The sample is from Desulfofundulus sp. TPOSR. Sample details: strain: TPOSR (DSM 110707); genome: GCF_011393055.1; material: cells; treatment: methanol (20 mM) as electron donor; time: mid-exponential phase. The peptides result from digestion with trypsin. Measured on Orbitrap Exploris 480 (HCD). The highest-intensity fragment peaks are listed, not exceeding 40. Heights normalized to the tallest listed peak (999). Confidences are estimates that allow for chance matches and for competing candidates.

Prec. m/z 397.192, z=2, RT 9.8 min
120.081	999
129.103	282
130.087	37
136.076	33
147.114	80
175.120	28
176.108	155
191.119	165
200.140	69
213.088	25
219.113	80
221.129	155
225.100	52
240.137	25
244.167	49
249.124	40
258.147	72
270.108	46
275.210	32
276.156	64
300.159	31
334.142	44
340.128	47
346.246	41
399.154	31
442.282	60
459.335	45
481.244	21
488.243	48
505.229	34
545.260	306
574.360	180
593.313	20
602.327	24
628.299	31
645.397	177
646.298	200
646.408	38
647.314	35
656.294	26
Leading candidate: FTGPDEK
Estimated probability: 99%
Other candidates: none
Modifications: none
Theoretical neutral mass: 792.3654 Da
Share of listed intensity explained: 56%
Neutral mass: 792.369 Da
Residues the ladder does not order: F1-T2, P4-D5
Fragment assignments: y1 +K = 147.114 | y2 +E = 276.156 | y4 +PD = 488.243 | y5 +G = 545.260 | b2 +FT = 249.124 | y1-H2O = 129.103 | y1-NH3 = 130.087 | y2-H2O = 258.147 | y6-H2O = 628.299 | a2 = 221.129 | int. PD = 213.088 | int. GPD = 270.108 | int. GPDE = 399.154 | Imm-F = 120.081